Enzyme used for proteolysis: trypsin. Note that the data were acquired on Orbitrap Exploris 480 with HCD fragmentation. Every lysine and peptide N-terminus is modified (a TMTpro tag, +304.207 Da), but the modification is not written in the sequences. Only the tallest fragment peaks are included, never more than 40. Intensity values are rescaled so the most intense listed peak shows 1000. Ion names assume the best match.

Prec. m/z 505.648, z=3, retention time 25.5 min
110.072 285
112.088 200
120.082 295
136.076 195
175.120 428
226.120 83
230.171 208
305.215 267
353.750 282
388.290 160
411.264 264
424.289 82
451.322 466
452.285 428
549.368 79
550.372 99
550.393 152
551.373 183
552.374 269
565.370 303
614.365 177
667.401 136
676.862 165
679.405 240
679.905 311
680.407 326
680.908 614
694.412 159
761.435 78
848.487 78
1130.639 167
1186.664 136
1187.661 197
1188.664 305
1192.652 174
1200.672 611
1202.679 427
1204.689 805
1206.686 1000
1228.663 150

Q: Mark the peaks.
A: immonium R-17 112.088, immonium F 120.082, cleaved tag 305.215, y3^2 353.750, y4^2 411.264, a1 424.289, y1 451.322, b1 452.285, y2 550.393, b2 565.370, b3 694.412

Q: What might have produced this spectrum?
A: FIEDRVK - 99%

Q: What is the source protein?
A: T-complex protein 1 subunit zeta (Cct6a, P80317), residues 266 to 272.

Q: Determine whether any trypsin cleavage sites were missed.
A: The peptide has 1, after R5.

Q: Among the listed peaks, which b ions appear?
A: b1, b2 and b3.

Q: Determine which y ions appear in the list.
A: y1, y2, y3 and y4.